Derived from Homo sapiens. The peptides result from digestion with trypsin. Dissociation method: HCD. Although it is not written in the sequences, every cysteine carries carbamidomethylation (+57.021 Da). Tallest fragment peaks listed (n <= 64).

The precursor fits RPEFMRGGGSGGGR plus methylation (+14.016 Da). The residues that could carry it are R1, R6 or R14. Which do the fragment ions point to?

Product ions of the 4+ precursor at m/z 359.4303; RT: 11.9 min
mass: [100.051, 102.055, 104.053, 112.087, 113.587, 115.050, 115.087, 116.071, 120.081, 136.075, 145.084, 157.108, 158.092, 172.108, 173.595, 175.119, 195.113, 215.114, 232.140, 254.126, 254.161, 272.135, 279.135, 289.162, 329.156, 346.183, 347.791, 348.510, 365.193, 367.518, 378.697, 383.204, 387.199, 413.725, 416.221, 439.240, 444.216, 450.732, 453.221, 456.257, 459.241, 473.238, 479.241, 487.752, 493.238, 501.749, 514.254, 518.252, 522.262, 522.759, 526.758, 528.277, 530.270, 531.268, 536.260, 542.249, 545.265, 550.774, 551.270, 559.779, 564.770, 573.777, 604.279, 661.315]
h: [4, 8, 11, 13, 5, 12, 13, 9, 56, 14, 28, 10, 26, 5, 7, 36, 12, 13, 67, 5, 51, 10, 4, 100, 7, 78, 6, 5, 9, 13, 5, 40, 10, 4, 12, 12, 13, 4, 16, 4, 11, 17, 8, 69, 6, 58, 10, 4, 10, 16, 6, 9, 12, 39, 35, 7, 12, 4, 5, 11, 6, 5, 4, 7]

The ions b2 at 254.161, b3 at 383.204 and y10^2 at 453.221 fit R6 and not R1. The ion evidence from y2 at 232.140, y3 at 289.162 and y4 at 346.183 matches a modified R6 and not a modification on R14. R6 carries the modification: RPEFMR[Methyl]GGGSGGGR.

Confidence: 0.99
Explained peaks: 175.119 is y1, 232.140 is y2, 289.162 is y3, 145.084 is y3^2, 346.183 is y4, 173.595 is y4^2, 604.279 is y8, 453.221 is y10^2, 526.758 is y11^2, 254.161 is b2, 383.204 is b3, 530.270 is b4, 661.315 is b5, 416.221 is b6^2, 473.238 is b8^2, 501.749 is b9^2, 545.265 is b10^2, 573.777 is b11^2, 157.108 is y1-H2O, 158.092 is y1-NH3, 215.114 is y2-NH3, 272.135 is y3-NH3, 329.156 is y4-NH3, 378.697 is y9-H2O^2, 444.216 is y10-H2O^2, 365.193 is b3-H2O, 493.238 is b9-NH3^2, 536.260 is b10-H2O^2, 564.770 is b11-H2O^2, 115.050 is internal GG, 102.055 is imm(E), 104.053 is imm(M), 112.087 is imm(R-NH3), 120.081 is imm(F)